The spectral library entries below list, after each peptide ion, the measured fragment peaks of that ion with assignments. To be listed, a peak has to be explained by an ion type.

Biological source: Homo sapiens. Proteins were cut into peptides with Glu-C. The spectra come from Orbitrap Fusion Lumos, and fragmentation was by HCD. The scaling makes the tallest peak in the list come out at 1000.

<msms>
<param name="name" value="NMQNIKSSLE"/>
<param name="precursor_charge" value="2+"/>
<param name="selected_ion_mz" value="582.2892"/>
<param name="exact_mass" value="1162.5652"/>
<mz>84.044 84.081 86.097 101.071 102.055 104.053 130.050 148.061 218.096 246.091 261.145 374.150 416.250 450.744 563.305 601.278 676.387 790.431 885.426 901.465 903.438 918.491</mz>
<I>292 611 683 258 201 161 268 1000 699 292 309 285 130 128 573 174 234 429 140 348 153 333</I>
<assignment>"immonium E-H2O" "immonium K-NH3" "immonium L/I" "immonium Q" "immonium E" "immonium M" "y1-H2O" "y1" "a2" "b2" "y2" "b3" "IKSS internal" "y8-H2O^2" "y5" "b5" "y6" "y7" "b8-H2O" "y8-NH3" "b8" "y8"</assignment>
</msms>
Conf.: 99%

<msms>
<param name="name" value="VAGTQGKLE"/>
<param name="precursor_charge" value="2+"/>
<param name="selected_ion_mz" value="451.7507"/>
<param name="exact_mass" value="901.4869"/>
<mz>84.044 84.081 86.096 101.071 101.107 102.055 130.050 143.118 148.060 171.113 200.139 228.135 357.693 446.262 557.294 714.381 732.389 803.427</mz>
<I>130 1000 385 109 68 93 78 232 232 140 105 57 44 85 37 39 116 79</I>
<assignment>"immonium E-H2O" "immonium K-NH3" "immonium L/I" "immonium Q" "immonium K" "immonium E" "y1-H2O" "a2" "y1" "b2" "a3" "b3" "y7-H2O^2" "y4" "y5-NH3" "y7-H2O" "y7" "y8"</assignment>
</msms>
Conf.: 99%

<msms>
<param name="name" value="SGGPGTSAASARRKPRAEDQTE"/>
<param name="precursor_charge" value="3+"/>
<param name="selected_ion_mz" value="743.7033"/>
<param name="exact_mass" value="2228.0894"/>
<mz>145.061 148.061 202.082 249.109 377.168 578.794 642.847 676.680 691.374 695.687 714.693 737.701 738.034 807.920 878.442 886.952 926.970 937.478 957.478 965.990 1014.517</mz>
<I>102 77 75 78 77 81 61 492 67 626 253 555 1000 86 183 212 248 110 203 134 97</I>
<assignment>"b2" "y1" "b3" "y2" "y3" "b13^2" "b14^2" "y19^3" "b15^2" "y20^3" "y21^3" "prec-H2O^3" "prec-NH3^3" "y14^2" "y16-NH3^2" "y16^2" "b19^2" "y17^2" "y18-NH3^2" "y18^2" "y19^2"</assignment>
</msms>
Conf.: 99%

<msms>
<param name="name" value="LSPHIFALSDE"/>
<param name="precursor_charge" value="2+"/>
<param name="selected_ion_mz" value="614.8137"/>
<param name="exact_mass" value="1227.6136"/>
<mz>86.097 102.055 110.071 120.081 130.050 148.061 173.129 201.124 245.077 263.088 348.203 350.120 435.236 548.321 566.310 679.394 695.390 738.432 748.414 766.427 879.510 966.547</mz>
<I>933 299 183 195 243 1000 237 264 387 682 155 229 262 264 163 197 170 169 138 686 255 140</I>
<assignment>"immonium L/I" "immonium E" "immonium H" "immonium F" "y1-H2O" "y1" "a2" "b2" "y2-H2O" "y2" "PHI internal" "y3" "b4" "b5" "PHIFA internal" "PHIFAL internal" "b6" "a7" "b7-H2O" "b7" "b8" "b9"</assignment>
</msms>
Conf.: 99%